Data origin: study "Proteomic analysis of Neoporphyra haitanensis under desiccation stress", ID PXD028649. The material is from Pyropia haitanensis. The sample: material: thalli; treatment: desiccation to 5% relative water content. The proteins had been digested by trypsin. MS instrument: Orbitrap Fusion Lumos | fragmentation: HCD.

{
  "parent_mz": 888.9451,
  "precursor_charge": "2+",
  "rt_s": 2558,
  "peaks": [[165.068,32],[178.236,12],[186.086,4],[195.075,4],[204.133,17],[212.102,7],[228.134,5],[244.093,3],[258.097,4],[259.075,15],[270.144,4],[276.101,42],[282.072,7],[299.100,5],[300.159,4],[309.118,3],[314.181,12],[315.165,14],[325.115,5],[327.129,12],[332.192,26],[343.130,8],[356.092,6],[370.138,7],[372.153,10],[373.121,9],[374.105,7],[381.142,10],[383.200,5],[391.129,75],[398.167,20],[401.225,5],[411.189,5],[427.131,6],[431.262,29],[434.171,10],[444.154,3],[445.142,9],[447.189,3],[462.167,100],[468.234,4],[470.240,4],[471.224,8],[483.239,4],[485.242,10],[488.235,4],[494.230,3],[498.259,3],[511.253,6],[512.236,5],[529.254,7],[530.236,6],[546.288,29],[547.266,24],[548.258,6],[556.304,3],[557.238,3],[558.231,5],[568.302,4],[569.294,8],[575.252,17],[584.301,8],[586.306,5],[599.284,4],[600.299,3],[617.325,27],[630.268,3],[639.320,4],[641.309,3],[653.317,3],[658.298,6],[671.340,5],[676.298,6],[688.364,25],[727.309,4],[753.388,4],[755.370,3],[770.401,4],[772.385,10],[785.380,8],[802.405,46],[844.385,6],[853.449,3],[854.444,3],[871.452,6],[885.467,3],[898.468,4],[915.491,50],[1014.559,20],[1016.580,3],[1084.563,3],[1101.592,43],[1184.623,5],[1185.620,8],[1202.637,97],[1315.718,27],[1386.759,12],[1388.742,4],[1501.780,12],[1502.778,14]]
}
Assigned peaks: 204.133 (y2 +GK) | 332.192 (y3 +Q) | 431.262 (y4 +V) | 546.288 (y5 +D) | 617.325 (y6 +A) | 688.364 (y7 +A) | 802.405 (y8 +N) | 915.491 (y9 +I) | 1014.559 (y10 +V) | 1101.592 (y11 +S) | 1202.637 (y12 +T) | 1315.718 (y13 +I) | 1386.759 (y14 +A) | 1501.780 (y15 +D) | 276.101 (b2 +M(+15.99)Q) | 391.129 (b3 +D) | 462.167 (b4 +A) | 575.252 (b5 +I) | 676.298 (b6 +T) | 314.181 (y3-H2O) | 315.165 (y3-NH3) | 600.299 (y6-NH3) | 671.340 (y7-NH3) | 785.380 (y8-NH3) | 898.468 (y9-NH3) | 1084.563 (y11-NH3) | 1184.623 (y12-H2O) | 1185.620 (y12-NH3) | 212.102 (b2-CH4SO) | 259.075 (b2-NH3) | 327.129 (b3-CH4SO) | 373.121 (b3-H2O) | 374.105 (b3-NH3) | 398.167 (b4-CH4SO) | 444.154 (b4-H2O) | 445.142 (b4-NH3) | 511.253 (b5-CH4SO) | 557.238 (b5-H2O) | 844.385 (b8-H2O) | 434.171 (a4) | 186.086 (internal NA) | 228.134 (internal IN) | 244.093 (internal QD) | 372.153 (internal NAAD) | 1502.778 (y15 M+1)
Proposed sequence: M(+15.99)QDAITSVINAADVQGK [99%]
Mods: oxidation on M1
Calculated mass: 1775.8724 Da
Mass error: +1.8 ppm
Intensity explained: 74%
Backbone bonds with an ion: 14 of 16
Order not shown by the fragments: M1-Q2, G16-K17